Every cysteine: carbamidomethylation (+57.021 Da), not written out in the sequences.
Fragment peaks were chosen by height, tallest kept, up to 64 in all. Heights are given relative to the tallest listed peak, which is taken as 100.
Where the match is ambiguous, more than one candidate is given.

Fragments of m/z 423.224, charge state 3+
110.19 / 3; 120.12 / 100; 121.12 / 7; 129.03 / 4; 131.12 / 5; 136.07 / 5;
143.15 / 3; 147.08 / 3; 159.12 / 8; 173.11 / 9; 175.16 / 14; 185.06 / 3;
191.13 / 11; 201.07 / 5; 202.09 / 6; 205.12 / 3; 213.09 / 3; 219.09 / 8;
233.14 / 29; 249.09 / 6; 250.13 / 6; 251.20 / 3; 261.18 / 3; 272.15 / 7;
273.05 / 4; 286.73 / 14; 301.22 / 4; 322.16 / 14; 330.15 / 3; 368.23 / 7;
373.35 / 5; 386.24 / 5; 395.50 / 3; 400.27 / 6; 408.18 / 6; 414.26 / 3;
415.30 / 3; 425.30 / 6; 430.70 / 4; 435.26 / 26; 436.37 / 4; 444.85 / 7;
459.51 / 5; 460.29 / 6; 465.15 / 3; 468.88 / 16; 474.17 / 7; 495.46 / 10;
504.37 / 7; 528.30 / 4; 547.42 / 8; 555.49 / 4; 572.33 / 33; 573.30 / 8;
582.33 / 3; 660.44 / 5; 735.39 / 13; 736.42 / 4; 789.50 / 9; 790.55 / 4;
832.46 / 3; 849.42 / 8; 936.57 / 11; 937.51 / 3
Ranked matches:
1. LFASNYHLFR | 99%
Modified residues: none; Formula: C61H86N16O14; Monoisotopic mass: 1266.6509 Da; Bond coverage: 8 of 9; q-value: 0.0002; Protein: Uronate isomerase (uxaC, A0A7Y7QVZ2); Position in protein: 100-109; Measured neutral mass: 1266.650 Da; Stretches of unproven order: L1-F2
Labelled peaks: Imm-F = 120.12, y4 = 572.33, a2 = 233.14, y3 = 435.26, y7(2+) = 468.88, y2 = 322.16, y1 = 175.16, y4(2+) = 286.73, y5 = 735.39, y7 = 936.57, y8-H2O(2+) = 495.46, y6 = 849.42, b9(2+) = 547.42, y4 isotope = 573.30, y5(2+) = 368.23, y8(2+) = 504.37, y6(2+) = 425.30, Imm-Y = 136.07, y5 isotope = 736.42, y3 isotope = 436.37, b2 = 261.18, Imm-H = 110.19, y7 isotope = 937.51

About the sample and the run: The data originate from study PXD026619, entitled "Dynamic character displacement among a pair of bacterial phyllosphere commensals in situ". The study's record names Rhizobium sp. Leaf68 and Sphingomonas sp. Leaf257. The protein sample was treated with trypsin for digestion. Fragmentation was carried out by HCD, with Orbitrap Fusion as the instrument. Expect fragment mass errors of up to 0.5 m/z.